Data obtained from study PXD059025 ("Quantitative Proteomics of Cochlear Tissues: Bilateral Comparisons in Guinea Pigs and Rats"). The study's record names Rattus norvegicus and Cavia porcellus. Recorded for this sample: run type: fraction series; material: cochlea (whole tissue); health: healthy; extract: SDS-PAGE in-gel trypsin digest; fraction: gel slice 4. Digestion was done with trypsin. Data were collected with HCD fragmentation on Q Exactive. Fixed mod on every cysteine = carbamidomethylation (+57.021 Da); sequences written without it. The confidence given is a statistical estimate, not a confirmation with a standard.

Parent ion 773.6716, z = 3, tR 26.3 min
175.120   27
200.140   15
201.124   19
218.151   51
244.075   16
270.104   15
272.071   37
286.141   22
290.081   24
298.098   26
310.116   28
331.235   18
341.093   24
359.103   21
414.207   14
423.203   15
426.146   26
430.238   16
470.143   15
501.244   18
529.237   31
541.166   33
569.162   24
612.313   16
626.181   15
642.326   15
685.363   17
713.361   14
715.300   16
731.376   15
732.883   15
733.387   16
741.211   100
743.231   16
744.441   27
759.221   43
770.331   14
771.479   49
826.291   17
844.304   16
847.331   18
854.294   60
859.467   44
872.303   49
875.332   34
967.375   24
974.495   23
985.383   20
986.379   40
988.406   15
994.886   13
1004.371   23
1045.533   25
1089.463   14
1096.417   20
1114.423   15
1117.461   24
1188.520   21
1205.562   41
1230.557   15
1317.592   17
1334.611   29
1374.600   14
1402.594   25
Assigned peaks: y2-H2O at 200.140, y2-NH3 at 201.124, y2 at 218.151, internal CH-CO at 270.104, b2-H2O at 272.071, internal GDL at 286.141, b2 at 290.081, internal CH at 298.098, internal HGD at 310.116, y3 at 331.235, internal HGDL at 423.203, y7^2+ at 430.238, internal CHGD at 470.143, internal DRQE at 529.237, b4-H2O at 569.162, b5-H2O at 626.181, b6-H2O at 741.211, y6 at 744.441, b6 at 759.221, b7-H2O at 854.294, y7 at 859.467, b7 at 872.303, b8-H2O at 967.375, y8 at 974.495, b8 at 985.383, b16-NH3^2+ at 986.379, b16^2+ at 994.886, y9 at 1045.533, b9-H2O at 1096.417, b9 at 1114.423, y10 at 1205.562, y11-NH3 at 1317.592, y11 at 1334.611
Candidates, best first:
1. ECCHGDLLECADDRQELAK (prob. 0.99)
Modifications: only the fixed ones
Precursor mass error: +8.8 ppm
Matched intensity: 61%
Cleavages seen: 11 of 18
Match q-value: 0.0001
Neutral mass: 2317.993 Da
Order taken from the database: E1-C2, C3-D6, R14-E16, A18-K19